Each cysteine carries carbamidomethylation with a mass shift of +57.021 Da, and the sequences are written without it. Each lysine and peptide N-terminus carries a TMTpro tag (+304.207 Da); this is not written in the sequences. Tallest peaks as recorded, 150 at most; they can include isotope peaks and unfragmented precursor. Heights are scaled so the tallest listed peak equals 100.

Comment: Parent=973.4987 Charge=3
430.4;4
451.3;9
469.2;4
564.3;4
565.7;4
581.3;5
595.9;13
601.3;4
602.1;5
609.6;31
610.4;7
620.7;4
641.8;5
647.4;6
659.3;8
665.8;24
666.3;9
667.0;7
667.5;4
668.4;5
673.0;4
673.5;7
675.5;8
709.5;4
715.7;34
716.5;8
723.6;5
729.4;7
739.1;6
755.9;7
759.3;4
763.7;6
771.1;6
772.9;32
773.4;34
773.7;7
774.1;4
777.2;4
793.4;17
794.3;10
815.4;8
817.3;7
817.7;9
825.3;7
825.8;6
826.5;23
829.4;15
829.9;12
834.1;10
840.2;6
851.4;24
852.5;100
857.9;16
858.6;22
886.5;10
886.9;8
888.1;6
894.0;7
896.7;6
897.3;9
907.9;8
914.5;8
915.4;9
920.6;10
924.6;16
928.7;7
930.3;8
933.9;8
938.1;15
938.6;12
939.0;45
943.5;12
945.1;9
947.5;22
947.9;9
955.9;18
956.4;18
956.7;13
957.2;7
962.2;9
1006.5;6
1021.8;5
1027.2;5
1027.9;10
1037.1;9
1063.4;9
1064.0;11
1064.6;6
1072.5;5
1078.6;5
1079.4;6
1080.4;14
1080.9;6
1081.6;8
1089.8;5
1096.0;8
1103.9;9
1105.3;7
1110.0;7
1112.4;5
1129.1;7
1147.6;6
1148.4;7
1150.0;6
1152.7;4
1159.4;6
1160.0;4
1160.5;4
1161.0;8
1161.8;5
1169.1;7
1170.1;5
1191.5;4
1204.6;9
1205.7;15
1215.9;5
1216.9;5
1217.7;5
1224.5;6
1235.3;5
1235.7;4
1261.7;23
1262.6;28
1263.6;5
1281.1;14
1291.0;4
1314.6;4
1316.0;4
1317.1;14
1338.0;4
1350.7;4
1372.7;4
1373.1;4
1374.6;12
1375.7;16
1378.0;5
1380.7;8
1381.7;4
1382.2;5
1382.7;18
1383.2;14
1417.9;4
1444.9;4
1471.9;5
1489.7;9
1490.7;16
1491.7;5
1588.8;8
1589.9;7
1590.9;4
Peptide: MELDGTEHLVDLGGGDGAFVELALR
Estimated confidence: 99%
Precursor mass error: -2.5 ppm
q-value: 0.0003
Precursor neutral mass: 2917.474 Da
Order not fixed by the main ion series: M1-D4, G5-E7, D16-V20, E21-L22, A23-R25
Peaks accounted for:
- 601.3: y5
- 1147.6: y11
- 1204.6: y12
- 1261.7: y13
- 1374.6: y14
- 1489.7: y15
- 1588.8: y16
- 851.4: y17++
- 1064.0: y21++
- 793.4: b4
- 1080.4: b7
- 1217.7: b8
- 609.6: b8++
- 665.8: b9++
- 715.7: b10++
- 773.4: b11++
- 829.9: b12++
- 857.9: b13++
- 886.5: b14++
- 915.4: b15++
- 1281.1: b22++
- 794.3: b4 13C
- 1589.9: y16 13C

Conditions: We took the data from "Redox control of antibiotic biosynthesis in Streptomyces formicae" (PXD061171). The sample derives from Streptomyces formicae. Recorded for this sample: material: whole-cell biomass; medium: SFM agar; time: 5 days growth. Cleavage enzyme: trypsin. Instrument used: Orbitrap Eclipse. Fragmentation used: CID. Fragment tolerance: 0.5 m/z.